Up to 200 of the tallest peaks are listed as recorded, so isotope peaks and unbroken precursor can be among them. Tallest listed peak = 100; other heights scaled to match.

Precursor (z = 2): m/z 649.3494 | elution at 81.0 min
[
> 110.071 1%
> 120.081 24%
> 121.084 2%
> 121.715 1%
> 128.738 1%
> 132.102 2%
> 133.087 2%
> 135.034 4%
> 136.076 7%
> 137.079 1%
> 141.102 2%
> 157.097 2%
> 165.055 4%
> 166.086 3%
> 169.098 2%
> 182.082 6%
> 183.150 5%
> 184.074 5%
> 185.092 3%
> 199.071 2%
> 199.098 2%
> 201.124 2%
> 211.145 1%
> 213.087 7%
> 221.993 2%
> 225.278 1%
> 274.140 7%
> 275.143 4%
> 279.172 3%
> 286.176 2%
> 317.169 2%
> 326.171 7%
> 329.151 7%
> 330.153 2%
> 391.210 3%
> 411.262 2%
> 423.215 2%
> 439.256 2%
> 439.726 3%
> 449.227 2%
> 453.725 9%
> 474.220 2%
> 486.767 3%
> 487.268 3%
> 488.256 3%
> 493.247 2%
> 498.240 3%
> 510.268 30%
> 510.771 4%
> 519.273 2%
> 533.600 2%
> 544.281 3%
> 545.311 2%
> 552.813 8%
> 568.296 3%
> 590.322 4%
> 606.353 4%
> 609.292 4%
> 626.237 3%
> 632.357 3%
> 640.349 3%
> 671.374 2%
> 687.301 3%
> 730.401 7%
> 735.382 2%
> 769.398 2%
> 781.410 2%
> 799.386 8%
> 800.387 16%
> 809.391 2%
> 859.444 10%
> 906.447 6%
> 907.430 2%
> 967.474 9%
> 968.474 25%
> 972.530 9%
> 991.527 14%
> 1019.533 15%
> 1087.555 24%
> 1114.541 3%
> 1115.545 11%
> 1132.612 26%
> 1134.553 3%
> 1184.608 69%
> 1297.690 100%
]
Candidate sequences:
- LPDLEGRTHIF (very high, 99%)
Mods: none
Elemental formula: C59H92N16O17
Calculated monoisotopic mass: 1296.6826 Da
Backbone bonds with an ion: 8 of 10
From protein: 26S proteasome regulatory subunit 7 (PSMC2, P35998)
Residues: 345-355
Peak annotations: 166.086 (y1), 279.172 (y2), 730.401 (y6), 859.444 (y7), 972.530 (y8), 486.767 (y8^2), 1087.555 (y9), 544.281 (y9^2), 1184.608 (y10), 211.145 (b2), 326.171 (b3), 439.256 (b4), 568.296 (b5), 391.210 (b7^2), 1019.533 (b9), 510.268 (b9^2), 1132.612 (b10), 183.150 (a2), 411.262 (a4), 991.527 (a9), 640.349 (precursor-18^2), 1297.690 (precursor), 185.092 (internal PD-28), 213.087 (internal PD), 110.071 (imm(H)), 120.081 (imm(F)), 121.084 (imm(F) 13C), 510.771 (b9^2 13C)
Further peaks fit a co-eluting peptide: KTEDPDLPAFY, 2+, precursor 648.31. Ions: 182.082 (y1), 329.151 (y2), 474.220 (b4), 799.386 (b7), 967.474 (b9), 1114.541 (b10)

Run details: The sample comes from Homo sapiens. Recorded for this sample: material: primary tumor tissue (large intestine); clinical group: colorectal adenocarcinoma; extract: HLA class I peptides (W6/32 immunoprecipitation). The samples were not digested with a protease. The instrument was Orbitrap Ascend.